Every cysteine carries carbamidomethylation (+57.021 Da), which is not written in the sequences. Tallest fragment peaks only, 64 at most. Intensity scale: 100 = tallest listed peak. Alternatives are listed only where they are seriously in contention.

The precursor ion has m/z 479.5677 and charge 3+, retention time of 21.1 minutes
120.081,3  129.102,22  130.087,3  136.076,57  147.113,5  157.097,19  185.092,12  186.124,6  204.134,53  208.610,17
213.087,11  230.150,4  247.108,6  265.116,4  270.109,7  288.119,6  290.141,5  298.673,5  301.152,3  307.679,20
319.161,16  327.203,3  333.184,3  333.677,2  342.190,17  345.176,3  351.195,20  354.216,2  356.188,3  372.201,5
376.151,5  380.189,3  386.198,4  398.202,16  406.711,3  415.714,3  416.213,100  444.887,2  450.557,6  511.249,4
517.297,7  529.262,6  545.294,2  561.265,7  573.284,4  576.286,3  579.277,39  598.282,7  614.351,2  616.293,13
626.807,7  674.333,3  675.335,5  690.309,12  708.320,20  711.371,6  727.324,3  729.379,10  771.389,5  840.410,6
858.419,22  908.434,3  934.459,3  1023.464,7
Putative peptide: SPTKDSLEYPDGK [secure]
Modified residues: none
Formula: C62H97N15O24
Error: -1.3 ppm
Share of listed intensity explained: 80%
Precursor neutral mass: 1435.681 Da
Order taken from the database: none
Matched peaks: [(416.213, "y4"), (136.076, "Imm-Y"), (204.134, "y2"), (579.277, "y5"), (858.419, "b8"), (129.102, "y1-H2O"), (708.320, "y6"), (157.097, "a2"), (208.610, "y4++"), (398.202, "y4-H2O"), (319.161, "y3"), (616.293, "b6"), (185.092, "b2"), (690.309, "y6-H2O"), (213.087, "PD internal"), (729.379, "b7"), (598.282, "b6-H2O"), (561.265, "y5-H2O"), (1023.464, "y9"), (626.807, "y11++"), (270.109, "PDG internal"), (840.410, "b8-H2O"), (450.557, "y12+++"), (711.371, "b7-H2O"), (186.124, "y2-H2O"), (529.262, "b5"), (675.335, "y12++"), (290.141, "y5++"), (147.113, "y1"), (376.151, "YPD internal"), (230.150, "TK internal"), (511.249, "b9++"), (576.286, "y10++"), (327.203, "PTK internal"), (908.434, "y8"), (130.087, "y1-NH3"), (345.176, "TKD internal"), (356.188, "b7-H2O++"), (301.152, "y3-H2O")]

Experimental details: Sample details: run type: standard. How were the ions fragmented? By HCD. These are synthetic peptides, not a digest.